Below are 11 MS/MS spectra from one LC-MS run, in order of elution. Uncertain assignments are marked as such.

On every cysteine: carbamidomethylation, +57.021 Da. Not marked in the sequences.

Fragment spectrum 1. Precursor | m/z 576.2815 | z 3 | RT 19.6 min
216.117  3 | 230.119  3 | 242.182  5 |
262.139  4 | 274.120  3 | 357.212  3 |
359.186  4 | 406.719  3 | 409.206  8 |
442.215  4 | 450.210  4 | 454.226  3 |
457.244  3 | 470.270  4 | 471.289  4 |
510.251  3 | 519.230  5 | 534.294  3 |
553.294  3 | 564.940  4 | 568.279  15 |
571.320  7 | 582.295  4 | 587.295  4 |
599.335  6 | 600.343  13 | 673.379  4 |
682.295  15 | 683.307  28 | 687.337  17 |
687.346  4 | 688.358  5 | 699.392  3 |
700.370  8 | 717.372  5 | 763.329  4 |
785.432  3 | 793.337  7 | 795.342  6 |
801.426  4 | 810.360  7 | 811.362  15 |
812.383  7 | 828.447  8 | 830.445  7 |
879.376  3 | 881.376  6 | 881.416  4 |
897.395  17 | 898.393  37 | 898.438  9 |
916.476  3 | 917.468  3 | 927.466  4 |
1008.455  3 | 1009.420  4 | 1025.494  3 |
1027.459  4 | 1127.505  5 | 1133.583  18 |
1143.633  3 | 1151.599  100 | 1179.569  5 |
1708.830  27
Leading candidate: unidentified
Neutral mass: 1725.823 Da
Some peaks fit a peptide that may have been co-isolated: LKDLETQSQDGTFDK, charge 3, m/z 575.61; its peaks: b2 242.182, y2 262.139, b3 357.212, y3 409.206, y4 510.251, b5 599.335, y6 682.295, y7 810.360, b7 828.447, y8 897.395

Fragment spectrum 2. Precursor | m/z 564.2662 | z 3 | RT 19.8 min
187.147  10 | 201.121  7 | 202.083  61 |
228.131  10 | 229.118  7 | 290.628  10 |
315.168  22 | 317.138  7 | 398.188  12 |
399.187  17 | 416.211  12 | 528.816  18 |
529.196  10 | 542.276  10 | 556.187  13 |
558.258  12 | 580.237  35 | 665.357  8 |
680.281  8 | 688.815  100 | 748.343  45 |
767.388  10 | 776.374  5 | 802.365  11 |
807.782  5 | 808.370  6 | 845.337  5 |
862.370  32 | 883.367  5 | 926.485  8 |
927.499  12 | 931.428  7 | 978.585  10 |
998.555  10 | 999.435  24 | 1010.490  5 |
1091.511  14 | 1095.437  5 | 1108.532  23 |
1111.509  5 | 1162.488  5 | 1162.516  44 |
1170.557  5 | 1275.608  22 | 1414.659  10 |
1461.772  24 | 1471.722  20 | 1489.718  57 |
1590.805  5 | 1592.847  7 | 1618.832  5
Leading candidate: SNITIYHNPACGTSR
Match probability: 99%
Next best: n/a
Calculated monoisotopic mass: 1689.7893 Da; Cleavages seen: 9 of 14; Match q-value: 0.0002; Neutral mass: 1689.777 Da
Labelled peaks:
  202.083 b2
  228.131 internal NI
  290.628 y5^2
  315.168 b3
  317.138 y6-H2O^2
  398.188 b4-H2O
  399.187 b4-NH3
  416.211 b4
  558.258 precursor-H2O^3
  580.237 y5
  680.281 y12-NH3^2
  688.815 y12^2
  748.343 y7
  802.365 y14^2
  845.337 y8-NH3
  862.370 y8
  999.435 y9
  1111.509 b10
  1162.516 y10
  1275.608 y11
  1471.722 y13-H2O
  1489.718 y13

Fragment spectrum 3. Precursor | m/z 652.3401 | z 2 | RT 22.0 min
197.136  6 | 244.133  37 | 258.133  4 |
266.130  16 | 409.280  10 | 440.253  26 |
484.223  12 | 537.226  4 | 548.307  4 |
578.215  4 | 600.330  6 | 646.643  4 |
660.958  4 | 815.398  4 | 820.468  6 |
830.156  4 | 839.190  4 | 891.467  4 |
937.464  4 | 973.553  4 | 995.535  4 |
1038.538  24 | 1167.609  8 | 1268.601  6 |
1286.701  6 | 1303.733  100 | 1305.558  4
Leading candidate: HQFAPGATALYK
Match probability: 80%
Next best: anything else (20%)
Neutral mass: 1302.666 Da
Labelled peaks:
  266.130 b2
  484.223 b4
  820.468 y8
  891.467 y9
  1038.538 y10

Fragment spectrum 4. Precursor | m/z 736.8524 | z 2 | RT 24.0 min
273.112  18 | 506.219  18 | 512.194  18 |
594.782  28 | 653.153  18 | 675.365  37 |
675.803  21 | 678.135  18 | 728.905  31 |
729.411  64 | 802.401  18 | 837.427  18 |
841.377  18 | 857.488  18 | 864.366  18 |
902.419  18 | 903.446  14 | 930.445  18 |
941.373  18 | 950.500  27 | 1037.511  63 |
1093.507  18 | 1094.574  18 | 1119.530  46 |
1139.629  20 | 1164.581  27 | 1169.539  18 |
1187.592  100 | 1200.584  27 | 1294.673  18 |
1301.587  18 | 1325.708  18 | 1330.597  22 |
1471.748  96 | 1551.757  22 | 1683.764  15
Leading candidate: GNTYSINEGNYIK
Match probability: 90%
Next best: n/a
Calculated monoisotopic mass: 1471.6943 Da; Cleavages seen: 5 of 12; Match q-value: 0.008; Neutral mass: 1471.690 Da
Labelled peaks:
  273.112 b3
  837.427 y7
  950.500 y8
  1037.511 y9
  1200.584 y10
  1301.587 y11

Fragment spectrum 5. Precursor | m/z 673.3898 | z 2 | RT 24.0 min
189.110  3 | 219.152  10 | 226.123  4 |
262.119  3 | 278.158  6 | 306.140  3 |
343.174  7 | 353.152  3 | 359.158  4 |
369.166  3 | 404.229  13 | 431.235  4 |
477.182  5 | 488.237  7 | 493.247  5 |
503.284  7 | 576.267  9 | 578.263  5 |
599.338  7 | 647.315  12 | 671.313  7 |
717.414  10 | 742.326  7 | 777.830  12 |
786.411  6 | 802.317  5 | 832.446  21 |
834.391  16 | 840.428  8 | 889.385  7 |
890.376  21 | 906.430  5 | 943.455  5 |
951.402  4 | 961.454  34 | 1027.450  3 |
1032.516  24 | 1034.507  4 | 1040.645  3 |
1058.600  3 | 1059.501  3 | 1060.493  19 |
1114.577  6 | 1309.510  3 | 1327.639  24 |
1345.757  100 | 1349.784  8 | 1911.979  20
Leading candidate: no confident match
Neutral mass: 1344.765 Da

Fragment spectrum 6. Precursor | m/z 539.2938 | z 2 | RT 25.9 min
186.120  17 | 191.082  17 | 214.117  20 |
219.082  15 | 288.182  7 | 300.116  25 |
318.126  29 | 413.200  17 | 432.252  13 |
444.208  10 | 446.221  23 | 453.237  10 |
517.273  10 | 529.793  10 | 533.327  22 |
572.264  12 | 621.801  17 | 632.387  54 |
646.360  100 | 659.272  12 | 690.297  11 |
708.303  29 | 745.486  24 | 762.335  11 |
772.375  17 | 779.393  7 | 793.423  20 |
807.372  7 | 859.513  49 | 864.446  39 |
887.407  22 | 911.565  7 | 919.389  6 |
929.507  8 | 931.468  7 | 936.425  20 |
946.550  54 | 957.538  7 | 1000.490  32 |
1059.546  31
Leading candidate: MSNLVTSVVK
Match probability: 85%
Next best: anything else (15%)
Calculated monoisotopic mass: 1076.5900 Da; Cleavages seen: 6 of 9; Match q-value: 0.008; Neutral mass: 1076.573 Da
Labelled peaks:
  191.082 a2
  219.082 b2
  446.221 b4
  533.327 y5
  632.387 y6
  745.486 y7
  859.513 y8
  929.507 y9-NH3
  931.468 b9
  946.550 y9

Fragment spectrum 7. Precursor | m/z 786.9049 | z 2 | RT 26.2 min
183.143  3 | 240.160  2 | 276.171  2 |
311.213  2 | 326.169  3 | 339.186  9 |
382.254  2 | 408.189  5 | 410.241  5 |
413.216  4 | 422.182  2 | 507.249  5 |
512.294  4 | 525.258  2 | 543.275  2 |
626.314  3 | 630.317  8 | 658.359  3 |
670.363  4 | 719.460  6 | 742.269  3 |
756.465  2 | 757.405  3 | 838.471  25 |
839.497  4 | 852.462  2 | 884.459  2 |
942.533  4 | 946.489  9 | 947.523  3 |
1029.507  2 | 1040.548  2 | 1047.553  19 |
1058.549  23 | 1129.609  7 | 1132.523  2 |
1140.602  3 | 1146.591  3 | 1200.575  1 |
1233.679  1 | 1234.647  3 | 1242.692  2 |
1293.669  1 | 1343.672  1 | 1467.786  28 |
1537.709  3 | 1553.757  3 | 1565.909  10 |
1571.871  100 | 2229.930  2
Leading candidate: none found
Neutral mass: 1571.795 Da

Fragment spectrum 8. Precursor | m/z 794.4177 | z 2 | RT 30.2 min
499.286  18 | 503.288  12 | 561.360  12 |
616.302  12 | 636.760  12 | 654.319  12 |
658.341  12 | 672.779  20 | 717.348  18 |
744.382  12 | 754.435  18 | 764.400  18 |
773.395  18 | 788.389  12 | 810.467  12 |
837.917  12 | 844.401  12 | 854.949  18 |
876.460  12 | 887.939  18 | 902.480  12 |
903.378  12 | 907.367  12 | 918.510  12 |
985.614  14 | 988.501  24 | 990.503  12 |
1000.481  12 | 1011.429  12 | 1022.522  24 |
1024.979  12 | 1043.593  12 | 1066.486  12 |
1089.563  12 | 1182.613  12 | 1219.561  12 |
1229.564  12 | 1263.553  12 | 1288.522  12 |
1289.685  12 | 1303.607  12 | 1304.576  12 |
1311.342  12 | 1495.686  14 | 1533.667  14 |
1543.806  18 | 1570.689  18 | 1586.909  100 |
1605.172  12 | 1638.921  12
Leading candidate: unknown
Neutral mass: 1586.821 Da

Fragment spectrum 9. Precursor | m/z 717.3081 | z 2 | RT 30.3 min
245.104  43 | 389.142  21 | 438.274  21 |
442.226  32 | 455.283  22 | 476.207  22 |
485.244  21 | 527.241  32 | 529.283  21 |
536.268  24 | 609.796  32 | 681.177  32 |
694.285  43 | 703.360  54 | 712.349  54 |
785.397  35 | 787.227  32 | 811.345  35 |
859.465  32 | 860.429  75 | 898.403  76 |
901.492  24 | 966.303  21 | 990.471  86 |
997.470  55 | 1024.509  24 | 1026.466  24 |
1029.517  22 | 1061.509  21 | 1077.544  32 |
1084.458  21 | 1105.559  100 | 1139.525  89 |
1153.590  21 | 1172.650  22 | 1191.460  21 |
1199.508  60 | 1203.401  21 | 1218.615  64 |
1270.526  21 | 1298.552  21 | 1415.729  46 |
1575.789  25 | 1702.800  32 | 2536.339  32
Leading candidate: YADSVSMTMSWR
Match probability: 95%
Next best: n/a
Calculated monoisotopic mass: 1432.6115 Da; Cleavages seen: 6 of 11; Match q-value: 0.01; Neutral mass: 1432.602 Da
Labelled peaks:
  811.345 y6
  898.403 y7
  997.470 y8
  1084.458 y9
  1199.508 y10
  1270.526 y11

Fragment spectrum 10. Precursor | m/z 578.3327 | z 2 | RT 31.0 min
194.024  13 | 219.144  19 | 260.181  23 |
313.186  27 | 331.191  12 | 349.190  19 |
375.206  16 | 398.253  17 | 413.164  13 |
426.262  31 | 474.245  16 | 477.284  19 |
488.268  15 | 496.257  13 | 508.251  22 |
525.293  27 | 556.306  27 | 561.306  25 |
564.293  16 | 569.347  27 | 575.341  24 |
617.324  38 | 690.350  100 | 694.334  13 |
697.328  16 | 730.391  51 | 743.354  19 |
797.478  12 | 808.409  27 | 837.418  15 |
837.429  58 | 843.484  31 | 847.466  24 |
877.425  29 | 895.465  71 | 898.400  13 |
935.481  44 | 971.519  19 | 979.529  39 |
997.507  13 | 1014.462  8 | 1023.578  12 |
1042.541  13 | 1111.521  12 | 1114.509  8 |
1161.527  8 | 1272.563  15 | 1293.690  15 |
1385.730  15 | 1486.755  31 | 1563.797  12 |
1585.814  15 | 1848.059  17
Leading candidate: LAQLLELEAR
Match probability: 90%
Next best: n/a
Calculated monoisotopic mass: 1154.6659 Da; Cleavages seen: 7 of 9; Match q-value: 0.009; Neutral mass: 1154.651 Da
Labelled peaks:
  313.186 b3
  375.206 y3
  426.262 b4
  477.284 y8-H2O^2
  488.268 y4
  569.347 precursor-H2O^2
  617.324 y5
  730.391 y6
  843.484 y7
  971.519 y8
  1042.541 y9

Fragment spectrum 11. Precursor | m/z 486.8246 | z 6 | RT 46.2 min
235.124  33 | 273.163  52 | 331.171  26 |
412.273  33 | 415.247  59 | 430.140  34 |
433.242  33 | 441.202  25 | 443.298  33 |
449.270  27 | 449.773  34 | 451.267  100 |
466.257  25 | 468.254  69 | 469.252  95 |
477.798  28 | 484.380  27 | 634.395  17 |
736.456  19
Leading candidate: not identified
Neutral mass: 2914.904 Da

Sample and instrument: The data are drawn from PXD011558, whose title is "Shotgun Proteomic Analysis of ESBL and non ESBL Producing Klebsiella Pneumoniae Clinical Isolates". Sample origin: Klebsiella pneumoniae subsp. pneumoniae KP5-1. The digesting enzyme was trypsin. Instrument = TripleTOF 5600.